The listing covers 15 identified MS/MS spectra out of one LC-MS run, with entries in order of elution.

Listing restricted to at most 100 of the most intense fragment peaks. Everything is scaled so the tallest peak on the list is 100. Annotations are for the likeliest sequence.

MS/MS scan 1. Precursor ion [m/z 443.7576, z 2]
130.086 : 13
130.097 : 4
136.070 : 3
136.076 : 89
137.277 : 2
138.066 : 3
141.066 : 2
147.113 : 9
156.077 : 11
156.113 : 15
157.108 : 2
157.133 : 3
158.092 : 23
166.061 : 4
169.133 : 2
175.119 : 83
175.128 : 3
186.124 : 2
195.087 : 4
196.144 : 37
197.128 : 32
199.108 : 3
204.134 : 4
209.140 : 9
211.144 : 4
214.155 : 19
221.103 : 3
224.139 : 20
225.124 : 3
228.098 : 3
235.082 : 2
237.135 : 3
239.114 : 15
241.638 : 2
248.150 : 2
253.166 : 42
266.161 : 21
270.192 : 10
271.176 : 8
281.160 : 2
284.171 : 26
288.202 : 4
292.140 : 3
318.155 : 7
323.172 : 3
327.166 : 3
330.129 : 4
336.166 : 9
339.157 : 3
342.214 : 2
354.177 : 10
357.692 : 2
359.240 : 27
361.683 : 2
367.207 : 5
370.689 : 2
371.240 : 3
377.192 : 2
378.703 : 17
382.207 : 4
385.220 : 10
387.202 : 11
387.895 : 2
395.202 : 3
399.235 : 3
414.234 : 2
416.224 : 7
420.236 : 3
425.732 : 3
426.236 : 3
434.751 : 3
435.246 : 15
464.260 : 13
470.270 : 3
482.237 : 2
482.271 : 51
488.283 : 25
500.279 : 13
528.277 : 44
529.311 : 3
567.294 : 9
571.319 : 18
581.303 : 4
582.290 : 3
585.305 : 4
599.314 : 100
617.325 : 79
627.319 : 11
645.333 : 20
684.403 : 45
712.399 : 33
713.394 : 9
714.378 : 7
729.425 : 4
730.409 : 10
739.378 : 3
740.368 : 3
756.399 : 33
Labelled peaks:
157.108,y(1)-H2O
158.092,y(1)-NH3
175.119,y(1)
253.166,b(2)-NH3
270.192,b(2)
271.176,y(2)-NH3
288.202,y(2)
330.129,EEA internal
342.214,y(3)-NH3
359.240,y(3)
371.240,a(3)
378.703,y(6)-NH3++
382.207,b(3)-NH3
399.235,b(3)
434.751,parent-H2O++
435.246,parent-NH3++
470.270,y(4)-H2O
488.283,y(4)
500.279,a(4)
528.277,b(4)
571.319,a(5)
581.303,b(5)-H2O
582.290,b(5)-NH3
599.314,b(5)
617.325,y(5)
684.403,a(6)
712.399,b(6)
756.399,y(6)-NH3
Possible peptides:
1. LREEAIR (prob. 85%)
2. another sequence or form (prob. 15%)
Molecular formula: C37H67N13O12; Precursor mass error: -2.9 ppm; Explained intensity: 51%; Bond coverage: 5 of 6; Measured neutral mass: 885.501 Da

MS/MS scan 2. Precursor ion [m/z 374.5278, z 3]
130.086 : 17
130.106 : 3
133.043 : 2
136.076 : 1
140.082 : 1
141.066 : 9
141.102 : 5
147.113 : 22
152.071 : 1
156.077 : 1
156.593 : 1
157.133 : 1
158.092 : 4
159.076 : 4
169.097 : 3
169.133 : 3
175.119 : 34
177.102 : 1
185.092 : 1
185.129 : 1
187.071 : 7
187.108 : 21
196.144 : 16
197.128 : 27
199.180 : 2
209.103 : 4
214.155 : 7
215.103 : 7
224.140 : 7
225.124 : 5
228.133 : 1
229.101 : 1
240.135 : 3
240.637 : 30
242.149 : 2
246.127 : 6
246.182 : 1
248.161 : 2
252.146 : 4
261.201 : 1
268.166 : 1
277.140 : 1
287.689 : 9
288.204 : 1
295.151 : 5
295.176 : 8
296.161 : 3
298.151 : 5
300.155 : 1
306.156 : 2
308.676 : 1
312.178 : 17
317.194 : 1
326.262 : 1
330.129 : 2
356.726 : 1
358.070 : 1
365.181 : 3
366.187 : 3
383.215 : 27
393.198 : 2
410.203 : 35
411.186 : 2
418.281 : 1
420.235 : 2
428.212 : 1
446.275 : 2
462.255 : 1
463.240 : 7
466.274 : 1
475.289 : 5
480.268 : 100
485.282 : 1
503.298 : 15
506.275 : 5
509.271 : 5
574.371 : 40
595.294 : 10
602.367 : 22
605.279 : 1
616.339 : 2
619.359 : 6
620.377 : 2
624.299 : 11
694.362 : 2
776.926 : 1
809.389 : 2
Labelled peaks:
141.102,PA-CO internal
156.593,y(2)++
157.133,LA-CO internal
158.092,y(1)-NH3
159.076,AD-CO internal
169.097,PA internal
175.119,y(1)
185.129,LA internal
187.071,AD internal
187.108,DV-CO internal
209.103,AH internal
214.155,a(2)
215.103,DV internal
224.140,b(2)-H2O
225.124,b(2)-NH3
240.637,y(4)++
242.149,b(2)
295.151,y(2)-NH3
295.176,b(3)-H2O
296.161,b(3)-NH3
298.151,y(5)++
300.155,LAD internal
306.156,PAH internal
312.178,y(2)
330.129,DVD internal
366.187,y(3)-NH3
383.215,y(3)
410.203,b(4)-H2O
411.186,b(4)-NH3
428.212,b(4)
462.255,y(4)-H2O
463.240,y(4)-NH3
480.268,y(4)
509.271,b(5)-H2O
595.294,y(5)
624.299,b(6)-H2O
694.362,y(6)
809.389,y(7)
Possible peptides:
1. QLADVDPAHR (prob. 99%)
Molecular formula: C47H76N16O16; Precursor mass error: -0.8 ppm; Explained intensity: 61%; Bond coverage: 8 of 9; Measured neutral mass: 1120.562 Da

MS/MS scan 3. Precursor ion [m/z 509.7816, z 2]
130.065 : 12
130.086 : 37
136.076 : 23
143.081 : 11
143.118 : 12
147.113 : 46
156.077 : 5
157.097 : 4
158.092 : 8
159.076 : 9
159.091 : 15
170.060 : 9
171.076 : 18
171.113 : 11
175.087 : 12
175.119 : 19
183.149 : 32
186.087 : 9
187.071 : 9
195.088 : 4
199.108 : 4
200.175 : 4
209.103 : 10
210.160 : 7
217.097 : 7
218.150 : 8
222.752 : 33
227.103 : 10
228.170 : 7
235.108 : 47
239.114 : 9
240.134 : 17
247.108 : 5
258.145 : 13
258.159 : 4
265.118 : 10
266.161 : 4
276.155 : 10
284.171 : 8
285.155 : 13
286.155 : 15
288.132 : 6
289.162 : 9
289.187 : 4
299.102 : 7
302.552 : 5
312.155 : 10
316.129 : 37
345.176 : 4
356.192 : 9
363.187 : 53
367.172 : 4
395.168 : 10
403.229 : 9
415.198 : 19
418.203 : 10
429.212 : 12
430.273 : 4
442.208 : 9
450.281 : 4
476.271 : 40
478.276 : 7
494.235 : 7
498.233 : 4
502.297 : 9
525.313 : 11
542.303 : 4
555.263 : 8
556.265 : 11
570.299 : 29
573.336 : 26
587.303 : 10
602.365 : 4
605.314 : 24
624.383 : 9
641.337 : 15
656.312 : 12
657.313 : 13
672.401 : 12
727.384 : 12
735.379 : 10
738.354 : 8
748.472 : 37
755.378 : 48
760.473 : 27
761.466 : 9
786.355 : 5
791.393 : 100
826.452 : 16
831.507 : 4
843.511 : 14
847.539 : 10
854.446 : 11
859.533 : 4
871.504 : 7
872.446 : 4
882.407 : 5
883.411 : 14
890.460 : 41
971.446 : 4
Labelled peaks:
130.086,y(1)-NH3
147.113,y(1)
159.091,Imm-W
200.175,a(2)
210.160,b(2)-H2O
228.170,b(2)
258.145,y(2)-H2O
276.155,y(2)
345.176,y(3)-H2O
363.187,y(3)
415.198,VWE internal
429.212,WEI internal
476.271,y(4)
587.303,y(5)-H2O
605.314,y(5)
791.393,y(6)
854.446,b(7)-H2O
872.446,b(7)
890.460,y(7)
Possible peptides:
1. KVWEISEK (prob. 99%)
Molecular formula: C47H75N11O14; Precursor mass error: -0.8 ppm; Explained intensity: 32%; Bond coverage: 7 of 7; Measured neutral mass: 1017.549 Da
Likely interfering peptide: DFEYSPETHENR, 3+, precursor 508.55. Ions: y(1) 175.119, y(2) 289.162, y(3) 418.203, y(4) 555.263, y(5) 656.312, y(7) 882.407

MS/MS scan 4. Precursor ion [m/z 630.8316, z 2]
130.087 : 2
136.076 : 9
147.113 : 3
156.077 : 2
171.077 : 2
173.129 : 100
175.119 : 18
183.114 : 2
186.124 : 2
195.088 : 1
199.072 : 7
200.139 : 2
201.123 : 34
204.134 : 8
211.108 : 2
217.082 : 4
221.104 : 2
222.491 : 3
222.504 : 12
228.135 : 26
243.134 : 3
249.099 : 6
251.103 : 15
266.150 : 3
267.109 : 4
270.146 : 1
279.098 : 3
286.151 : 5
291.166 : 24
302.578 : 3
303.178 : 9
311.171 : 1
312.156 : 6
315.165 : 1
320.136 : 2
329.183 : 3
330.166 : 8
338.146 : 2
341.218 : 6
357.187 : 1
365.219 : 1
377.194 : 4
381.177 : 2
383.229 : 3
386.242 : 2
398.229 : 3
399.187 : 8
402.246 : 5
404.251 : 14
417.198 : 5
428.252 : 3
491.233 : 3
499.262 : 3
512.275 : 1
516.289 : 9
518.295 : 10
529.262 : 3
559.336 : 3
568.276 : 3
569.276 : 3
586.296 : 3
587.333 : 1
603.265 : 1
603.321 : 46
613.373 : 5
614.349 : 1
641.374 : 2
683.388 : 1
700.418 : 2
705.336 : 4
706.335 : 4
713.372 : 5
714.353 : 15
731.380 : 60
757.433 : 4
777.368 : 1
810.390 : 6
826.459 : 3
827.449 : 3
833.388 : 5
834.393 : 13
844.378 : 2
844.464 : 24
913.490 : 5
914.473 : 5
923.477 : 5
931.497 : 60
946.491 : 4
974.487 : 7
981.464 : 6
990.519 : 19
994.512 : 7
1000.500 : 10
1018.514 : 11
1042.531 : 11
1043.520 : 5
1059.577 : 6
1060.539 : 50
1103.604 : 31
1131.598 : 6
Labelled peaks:
173.129,a(2)
175.119,y(1)
183.114,b(2)-H2O
199.072,ES-H2O internal
200.139,VQ-CO internal
201.123,b(2)
217.082,ES internal
228.135,VQ internal
243.134,LE internal
286.151,y(2)-NH3
303.178,y(2)
311.171,SLQ-H2O internal
312.156,b(3)-H2O
329.183,SLQ internal
330.166,b(3)
357.187,y(6)-H2O++
399.187,b(4)-H2O
402.246,y(3)
417.198,b(4)
499.262,y(4)-NH3
512.275,b(5)-H2O
516.289,y(4)
586.296,y(5)-NH3
603.321,y(5)
713.372,y(6)-H2O
714.353,y(6)-NH3
731.380,y(6)
826.459,y(7)-H2O
844.464,y(7)
913.490,y(8)-H2O
914.473,y(8)-NH3
931.497,y(8)
1042.531,y(9)-H2O
1043.520,y(9)-NH3
1060.539,y(9)
Possible peptides:
1. SLESLQSNVQR (prob. 99%)
Molecular formula: C51H89N17O20; Precursor mass error: +1.3 ppm; Explained intensity: 62%; Bond coverage: 9 of 10; Measured neutral mass: 1259.649 Da

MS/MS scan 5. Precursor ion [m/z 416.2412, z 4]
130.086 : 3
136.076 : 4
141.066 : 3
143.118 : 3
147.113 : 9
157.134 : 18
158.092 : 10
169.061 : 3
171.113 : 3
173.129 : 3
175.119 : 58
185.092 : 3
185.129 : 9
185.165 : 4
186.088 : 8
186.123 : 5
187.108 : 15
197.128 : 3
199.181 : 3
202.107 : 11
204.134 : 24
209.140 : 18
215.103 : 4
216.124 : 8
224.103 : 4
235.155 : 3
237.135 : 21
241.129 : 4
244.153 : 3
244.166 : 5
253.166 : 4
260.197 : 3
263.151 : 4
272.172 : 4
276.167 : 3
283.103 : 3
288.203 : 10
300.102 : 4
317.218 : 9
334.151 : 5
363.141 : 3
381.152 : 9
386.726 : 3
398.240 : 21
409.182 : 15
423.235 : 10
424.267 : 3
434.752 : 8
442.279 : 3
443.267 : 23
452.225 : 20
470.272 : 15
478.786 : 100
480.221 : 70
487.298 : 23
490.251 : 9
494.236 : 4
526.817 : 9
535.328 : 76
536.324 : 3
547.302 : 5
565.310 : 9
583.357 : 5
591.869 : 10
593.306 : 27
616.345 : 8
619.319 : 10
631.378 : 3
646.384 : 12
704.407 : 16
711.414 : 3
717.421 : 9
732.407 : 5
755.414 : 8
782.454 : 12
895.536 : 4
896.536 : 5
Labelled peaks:
157.134,AL-CO internal
158.092,y(1)-NH3
175.119,y(1)
185.092,PS internal
185.129,AL internal
187.108,VD-CO internal
209.140,a(2)
215.103,VD internal
237.135,b(2)
244.153,y(4)++
334.151,b(3)-H2O
386.726,y(6)++
409.182,b(4)
434.752,y(7)-NH3++
443.267,y(7)++
452.225,a(5)
470.272,y(4)-NH3
478.786,y(8)++
480.221,b(5)
487.298,y(4)
526.817,y(9)-NH3++
535.328,y(9)++
565.310,a(6)
583.357,y(10)-NH3++
591.869,y(10)++
593.306,b(6)
616.345,y(5)
704.407,y(13)-H2O++
755.414,y(6)-NH3
Possible peptides:
1. HVDGALLALREPSKR (prob. 99%)
Molecular formula: C72H124N24O21; Precursor mass error: -1.0 ppm; Explained intensity: 68%; Bond coverage: 10 of 14; Measured neutral mass: 1660.936 Da

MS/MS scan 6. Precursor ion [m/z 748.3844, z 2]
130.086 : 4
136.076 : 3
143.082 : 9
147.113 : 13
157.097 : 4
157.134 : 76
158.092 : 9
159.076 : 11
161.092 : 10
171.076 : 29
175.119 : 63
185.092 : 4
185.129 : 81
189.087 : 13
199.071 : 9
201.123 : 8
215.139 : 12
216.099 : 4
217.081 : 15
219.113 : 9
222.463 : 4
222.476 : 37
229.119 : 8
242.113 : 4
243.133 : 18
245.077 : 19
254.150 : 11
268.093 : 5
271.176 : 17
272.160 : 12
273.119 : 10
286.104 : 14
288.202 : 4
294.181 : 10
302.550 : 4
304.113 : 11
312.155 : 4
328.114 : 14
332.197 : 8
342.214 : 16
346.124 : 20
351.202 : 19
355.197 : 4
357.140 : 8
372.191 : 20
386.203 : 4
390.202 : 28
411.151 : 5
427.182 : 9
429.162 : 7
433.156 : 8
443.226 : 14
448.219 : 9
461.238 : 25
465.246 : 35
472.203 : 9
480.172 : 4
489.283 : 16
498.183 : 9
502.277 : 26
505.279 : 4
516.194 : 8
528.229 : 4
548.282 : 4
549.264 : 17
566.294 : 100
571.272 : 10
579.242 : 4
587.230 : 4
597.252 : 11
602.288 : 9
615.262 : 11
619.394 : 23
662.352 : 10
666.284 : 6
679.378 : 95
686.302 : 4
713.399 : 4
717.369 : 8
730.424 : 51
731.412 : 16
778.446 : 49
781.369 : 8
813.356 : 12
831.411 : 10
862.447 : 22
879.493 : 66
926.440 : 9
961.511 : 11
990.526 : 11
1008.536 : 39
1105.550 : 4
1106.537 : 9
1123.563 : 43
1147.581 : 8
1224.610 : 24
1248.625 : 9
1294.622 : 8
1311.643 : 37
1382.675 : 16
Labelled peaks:
130.086,y(1)-NH3
147.113,y(1)
157.134,a(2)
159.076,AS internal
161.092,ST-CO internal
171.076,ST-H2O internal
185.129,b(2)
189.087,ST internal
199.071,TD-H2O internal
201.123,TV internal
215.139,IT internal
216.099,TN internal
217.081,TD internal
245.077,DE internal
254.150,b(3)-H2O
272.160,b(3)
273.119,TNG internal
286.104,STD-H2O internal
294.181,y(2)
304.113,STD internal
328.114,TDE-H2O internal
346.124,TDE internal
351.202,y(3)
355.197,b(4)-H2O
386.203,ITNG internal
433.156,STDE internal
448.219,y(4)-NH3
465.246,y(4)
548.282,y(5)-H2O
549.264,y(5)-NH3
566.294,y(5)
662.352,y(6)-NH3
679.378,y(6)
778.446,y(7)
879.493,y(8)
990.526,y(9)-H2O
1008.536,y(9)
1105.550,y(10)-H2O
1106.537,y(10)-NH3
1123.563,y(10)
1224.610,y(11)
1294.622,y(12)-NH3
1311.643,y(12)
1382.675,y(13)
Possible peptides:
1. IASTDETVITNGFK (prob. 99%)
Molecular formula: C65H106N16O24; Precursor mass error: -1.6 ppm; Explained intensity: 60%; Bond coverage: 13 of 13; Measured neutral mass: 1494.754 Da

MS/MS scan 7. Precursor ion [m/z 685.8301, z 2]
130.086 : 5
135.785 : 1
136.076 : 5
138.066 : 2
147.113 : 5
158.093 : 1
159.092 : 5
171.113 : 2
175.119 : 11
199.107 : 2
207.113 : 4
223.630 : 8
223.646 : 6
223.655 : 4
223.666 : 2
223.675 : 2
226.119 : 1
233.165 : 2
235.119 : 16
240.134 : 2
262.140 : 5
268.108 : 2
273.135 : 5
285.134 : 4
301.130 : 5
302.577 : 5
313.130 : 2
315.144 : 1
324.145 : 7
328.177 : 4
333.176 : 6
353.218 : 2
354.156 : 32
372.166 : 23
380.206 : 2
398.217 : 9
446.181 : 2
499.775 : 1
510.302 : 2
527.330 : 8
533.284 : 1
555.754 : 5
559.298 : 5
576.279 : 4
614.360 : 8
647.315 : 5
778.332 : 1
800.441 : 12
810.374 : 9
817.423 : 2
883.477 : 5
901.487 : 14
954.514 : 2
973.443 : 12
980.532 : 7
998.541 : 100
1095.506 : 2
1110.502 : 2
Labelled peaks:
130.086,y(1)-NH3
136.076,Imm-Y
147.113,y(1)
159.092,Imm-W
233.165,a(2)
262.140,y(2)
315.144,AGW internal
333.176,y(3)
380.206,b(3)-H2O
398.217,b(3)
555.754,y(9)++
576.279,y(5)
647.315,y(6)
810.374,y(7)
973.443,y(8)
1110.502,y(9)
Possible peptides:
1. LFHYYAGWADK (prob. 99%)
Molecular formula: C68H87N15O16; Precursor mass error: +0.1 ppm; Explained intensity: 21%; Bond coverage: 8 of 10; Measured neutral mass: 1369.646 Da
Likely interfering peptide: SFHPTWSPAAIR, 2+, precursor 685.35. Ions: y(1) 175.119, b(3) 372.166, y(5) 527.330, y(6) 614.360, y(7) 800.441, y(8) 901.487, y(9) 998.541

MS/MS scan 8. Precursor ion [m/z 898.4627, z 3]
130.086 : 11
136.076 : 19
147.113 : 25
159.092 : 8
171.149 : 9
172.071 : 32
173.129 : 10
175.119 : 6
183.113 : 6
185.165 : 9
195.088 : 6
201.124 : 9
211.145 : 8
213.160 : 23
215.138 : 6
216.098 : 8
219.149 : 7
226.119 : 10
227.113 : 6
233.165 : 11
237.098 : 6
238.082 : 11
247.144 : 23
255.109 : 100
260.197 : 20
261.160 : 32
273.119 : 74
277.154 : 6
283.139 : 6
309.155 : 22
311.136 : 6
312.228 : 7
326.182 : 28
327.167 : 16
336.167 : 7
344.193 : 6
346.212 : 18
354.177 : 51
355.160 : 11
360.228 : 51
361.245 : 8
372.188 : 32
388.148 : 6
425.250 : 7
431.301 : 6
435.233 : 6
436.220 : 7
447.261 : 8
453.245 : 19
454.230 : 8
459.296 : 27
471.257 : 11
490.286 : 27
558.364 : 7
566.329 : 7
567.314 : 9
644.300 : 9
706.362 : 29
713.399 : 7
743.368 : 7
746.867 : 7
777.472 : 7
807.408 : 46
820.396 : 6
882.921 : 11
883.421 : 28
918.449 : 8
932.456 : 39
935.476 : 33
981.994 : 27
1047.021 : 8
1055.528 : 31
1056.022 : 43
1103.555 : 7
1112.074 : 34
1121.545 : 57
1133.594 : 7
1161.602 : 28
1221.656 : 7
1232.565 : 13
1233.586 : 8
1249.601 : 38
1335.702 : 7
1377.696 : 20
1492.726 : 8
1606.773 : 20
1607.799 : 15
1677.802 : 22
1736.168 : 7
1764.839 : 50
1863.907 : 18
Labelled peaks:
130.086,y(1)-NH3
147.113,y(1)
159.092,Imm-W
172.071,b(2)
173.129,TV-CO internal
183.113,TV-H2O internal
185.165,VL-CO internal
201.124,TV internal
213.160,VL internal
215.138,TL internal
216.098,NT internal
219.149,FV-CO internal
233.165,LF-CO internal
247.144,FV internal
255.109,b(3)-H2O
260.197,y(2)
261.160,LF internal
273.119,b(3)
312.228,VVL internal
344.193,a(4)
346.212,FVV internal
354.177,b(4)-H2O
355.160,b(4)-NH3
360.228,VLF internal
361.245,y(3)
372.188,b(4)
388.148,SAND internal
453.245,b(5)-H2O
454.230,b(5)-NH3
459.296,VVLF internal
471.257,b(5)
490.286,y(4)
566.329,b(6)-H2O
567.314,b(6)-NH3
706.362,y(6)
713.399,b(7)-H2O
746.867,y(12)++
807.408,y(7)
882.921,y(15)++
918.449,y(8)-NH3
932.456,y(16)++
935.476,y(8)
981.994,y(17)++
1047.021,y(18)-NH3++
1055.528,y(18)++
1056.022,y(18)++ M+1
1112.074,y(19)++
1121.545,y(9)
1161.602,y(20)++
1249.601,y(10)
1377.696,y(11)
1492.726,y(12)
1606.773,y(13)
1677.802,y(14)
1764.839,y(15)
1863.907,y(16)
Possible peptides:
1. GNTVVLFVVSANDKQWQTSEETLK (prob. 99%)
Molecular formula: C119H189N31O40; Precursor mass error: -1.7 ppm; Explained intensity: 79%; Bond coverage: 21 of 23; Measured neutral mass: 2692.366 Da

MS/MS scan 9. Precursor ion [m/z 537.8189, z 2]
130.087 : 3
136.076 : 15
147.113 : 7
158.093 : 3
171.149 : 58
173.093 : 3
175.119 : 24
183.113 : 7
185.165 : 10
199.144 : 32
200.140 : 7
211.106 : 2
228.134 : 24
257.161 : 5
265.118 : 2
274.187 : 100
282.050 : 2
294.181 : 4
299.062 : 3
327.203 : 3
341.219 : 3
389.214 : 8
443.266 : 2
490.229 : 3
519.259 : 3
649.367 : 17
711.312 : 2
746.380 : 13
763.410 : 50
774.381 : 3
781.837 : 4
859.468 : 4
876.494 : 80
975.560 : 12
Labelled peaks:
158.093,y(1)-NH3
171.149,a(2)
175.119,y(1)
199.144,b(2)
200.140,IN-CO internal
228.134,IN internal
257.161,y(2)-NH3
274.187,y(2)
327.203,VIN internal
341.219,INI internal
389.214,y(3)
490.229,NIFD internal
519.259,y(4)-NH3
649.367,y(5)
746.380,y(6)-NH3
763.410,y(6)
859.468,y(7)-NH3
876.494,y(7)
975.560,y(8)
Possible peptides:
1. VVINIFDVR (prob. 99%)
Molecular formula: C50H83N13O13; Precursor mass error: -0.1 ppm; Explained intensity: 86%; Bond coverage: 7 of 8; Measured neutral mass: 1073.623 Da

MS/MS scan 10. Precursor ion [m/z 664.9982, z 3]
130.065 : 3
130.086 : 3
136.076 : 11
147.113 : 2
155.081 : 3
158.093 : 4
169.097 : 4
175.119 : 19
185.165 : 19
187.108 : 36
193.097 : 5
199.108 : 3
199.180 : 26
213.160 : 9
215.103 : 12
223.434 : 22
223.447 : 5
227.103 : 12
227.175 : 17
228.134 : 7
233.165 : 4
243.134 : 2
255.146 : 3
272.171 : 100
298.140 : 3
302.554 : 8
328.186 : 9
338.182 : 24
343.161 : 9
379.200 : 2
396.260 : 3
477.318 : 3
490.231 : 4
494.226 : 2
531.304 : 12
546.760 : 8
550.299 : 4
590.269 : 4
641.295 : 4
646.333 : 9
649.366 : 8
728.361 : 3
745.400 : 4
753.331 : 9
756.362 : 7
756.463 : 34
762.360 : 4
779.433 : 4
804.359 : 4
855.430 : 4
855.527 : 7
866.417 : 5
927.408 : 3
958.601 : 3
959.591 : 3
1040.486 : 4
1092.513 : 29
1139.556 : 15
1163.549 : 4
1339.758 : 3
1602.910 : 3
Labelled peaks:
136.076,Imm-Y
158.093,y(1)-NH3
175.119,y(1)
187.108,a(2)
215.103,b(2)
298.140,APE internal
338.182,y(2)
343.161,b(3)
490.231,b(4)
546.760,y(8)++
590.269,y(4)
753.331,y(5)
866.417,y(6)
1092.513,y(8)
1163.549,y(9)
Possible peptides:
1. DVQFLLNAPEIYHDYR (prob. 99%)
Molecular formula: C92H133N23O27; Precursor mass error: -0.7 ppm; Explained intensity: 30%; Bond coverage: 10 of 15; Measured neutral mass: 1991.973 Da
Likely interfering peptide: IVDVLLEQNIVPGIKVDK, 3+, precursor 664.73. Ions: y(1) 147.113, b(2) 213.160, b(3) 328.186, y(7) 756.463, y(8) 855.527, y(12) 1339.758

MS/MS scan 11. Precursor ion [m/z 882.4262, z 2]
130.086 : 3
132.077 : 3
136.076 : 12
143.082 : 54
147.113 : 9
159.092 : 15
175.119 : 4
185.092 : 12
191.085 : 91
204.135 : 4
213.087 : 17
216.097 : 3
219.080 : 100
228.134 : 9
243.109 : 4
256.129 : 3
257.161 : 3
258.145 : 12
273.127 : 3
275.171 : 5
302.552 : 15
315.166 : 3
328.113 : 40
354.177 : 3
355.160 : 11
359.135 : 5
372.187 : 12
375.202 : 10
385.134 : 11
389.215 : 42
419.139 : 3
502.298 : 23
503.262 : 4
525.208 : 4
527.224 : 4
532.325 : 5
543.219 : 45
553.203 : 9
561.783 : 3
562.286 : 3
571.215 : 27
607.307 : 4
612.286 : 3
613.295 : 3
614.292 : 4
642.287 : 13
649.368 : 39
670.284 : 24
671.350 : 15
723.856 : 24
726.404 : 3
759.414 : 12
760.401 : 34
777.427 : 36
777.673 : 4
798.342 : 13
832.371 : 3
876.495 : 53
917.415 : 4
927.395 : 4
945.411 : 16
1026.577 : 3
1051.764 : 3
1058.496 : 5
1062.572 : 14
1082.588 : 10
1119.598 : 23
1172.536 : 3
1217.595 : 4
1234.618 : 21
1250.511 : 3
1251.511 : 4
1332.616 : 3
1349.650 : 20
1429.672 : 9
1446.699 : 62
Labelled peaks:
130.086,y(1)-NH3
147.113,y(1)
159.092,Imm-W
185.092,PD-CO internal
191.085,a(2)
213.087,PD internal
219.080,b(2)
228.134,VQ internal
243.109,NQ internal
257.161,y(2)-H2O
258.145,y(2)-NH3
275.171,y(2)
328.113,PDD internal
359.135,DGW internal
372.187,y(3)-NH3
375.202,VQF internal
385.134,PDDG internal
389.215,y(3)
502.298,y(4)
503.262,QFLN internal
571.215,PDDGW internal
649.368,y(5)
670.284,PDDGWV internal
723.856,y(12)++
760.401,y(6)-NH3
777.427,y(6)
876.495,y(7)
1062.572,y(8)
1119.598,y(9)
1217.595,y(10)-NH3
1234.618,y(10)
1332.616,y(11)-NH3
1349.650,y(11)
1429.672,y(12)-NH3
1446.699,y(12)
Possible peptides:
1. SMVPDDGWVQFLNQK (prob. 99%)
Molecular formula: C79H118N20O24S; Precursor mass error: +1.7 ppm; Explained intensity: 71%; Bond coverage: 13 of 14; Measured neutral mass: 1762.838 Da

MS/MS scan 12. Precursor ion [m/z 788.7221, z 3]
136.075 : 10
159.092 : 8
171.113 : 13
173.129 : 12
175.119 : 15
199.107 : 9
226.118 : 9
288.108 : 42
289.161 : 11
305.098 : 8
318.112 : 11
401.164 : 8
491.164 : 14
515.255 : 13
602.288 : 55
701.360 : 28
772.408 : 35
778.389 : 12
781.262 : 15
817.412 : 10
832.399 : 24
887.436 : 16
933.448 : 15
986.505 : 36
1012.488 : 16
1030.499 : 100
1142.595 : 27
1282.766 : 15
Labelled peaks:
136.075,Imm-Y
171.113,GI internal
175.119,y(1)
199.107,PT internal
289.161,y(2)
401.164,DADV internal
515.255,y(4)
602.288,y(5)
701.360,y(6)
817.412,b(8)
832.399,y(7)
933.448,y(8)
1012.488,y(9)-H2O
1030.499,y(9)
Possible peptides:
1. VGIFDADVYGPSLPTMVSPENR (prob. 90%)
Molecular formula: C105H162N26O34S; Precursor mass error: -1.0 ppm; Explained intensity: 56%; Bond coverage: 9 of 21; Measured neutral mass: 2363.144 Da

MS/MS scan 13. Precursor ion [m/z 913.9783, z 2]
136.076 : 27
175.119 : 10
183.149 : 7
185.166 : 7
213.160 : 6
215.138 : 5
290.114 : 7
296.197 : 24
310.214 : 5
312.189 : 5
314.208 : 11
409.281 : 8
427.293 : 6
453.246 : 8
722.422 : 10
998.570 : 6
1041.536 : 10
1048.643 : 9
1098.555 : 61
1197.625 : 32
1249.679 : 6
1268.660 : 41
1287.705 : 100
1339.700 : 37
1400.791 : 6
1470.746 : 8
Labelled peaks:
136.076,Imm-Y
175.119,y(1)
215.138,TI internal
1041.536,y(9)
1098.555,y(10)
1197.625,y(11)
1268.660,y(12)
1339.700,y(13)
1470.746,y(14)
Possible peptides:
1. VGVTMAAVGETIYVFGGR (prob. 90%)
Molecular formula: C82H131N21O24S; Precursor mass error: +1.3 ppm; Explained intensity: 50%; Bond coverage: 7 of 17; Measured neutral mass: 1825.942 Da

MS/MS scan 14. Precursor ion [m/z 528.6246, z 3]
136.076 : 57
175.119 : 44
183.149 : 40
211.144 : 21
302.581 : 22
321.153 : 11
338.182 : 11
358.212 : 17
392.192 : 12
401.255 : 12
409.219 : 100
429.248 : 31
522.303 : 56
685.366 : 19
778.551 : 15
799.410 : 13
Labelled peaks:
136.076,Imm-Y
175.119,y(1)
183.149,PL-CO internal
211.144,PL internal
321.153,y(2)-NH3
338.182,y(2)
358.212,PLF internal
392.192,y(3)-NH3
409.219,y(3)
429.248,APLF internal
522.303,y(4)
685.366,y(5)
799.410,y(6)
Possible peptides:
1. AAPLFALTNYIAYR (prob. 90%)
Molecular formula: C76H114N18O19; Precursor mass error: +0.8 ppm; Explained intensity: 90%; Bond coverage: 6 of 13; Measured neutral mass: 1582.852 Da

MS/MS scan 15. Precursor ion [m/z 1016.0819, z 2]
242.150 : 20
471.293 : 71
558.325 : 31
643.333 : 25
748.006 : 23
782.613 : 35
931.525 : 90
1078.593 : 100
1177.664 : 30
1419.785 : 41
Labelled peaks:
242.150,IAG internal
471.293,y(4)
558.325,y(5)
931.525,y(8)
1078.593,y(9)
1177.664,y(10)
1419.785,y(12)
Possible peptides:
1. IIAGTGVEIVFPIYSPNIK (prob. 90%)
Molecular formula: C97H155N21O26; Precursor mass error: +2.0 ppm; Explained intensity: 82%; Bond coverage: 6 of 18; Measured neutral mass: 2030.149 Da

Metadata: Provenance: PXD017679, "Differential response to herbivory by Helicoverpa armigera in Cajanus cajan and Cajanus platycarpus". The sample under study is from Cajanus cajan. Leaf protein extraction, FASP digestion with trypsin, C18 stage-tip cleanup, LC-MS/MS on Q Exactive HF. Recorded for this sample: material: leaf. Protein digestion was performed with trypsin. Instrument | Q Exactive HF.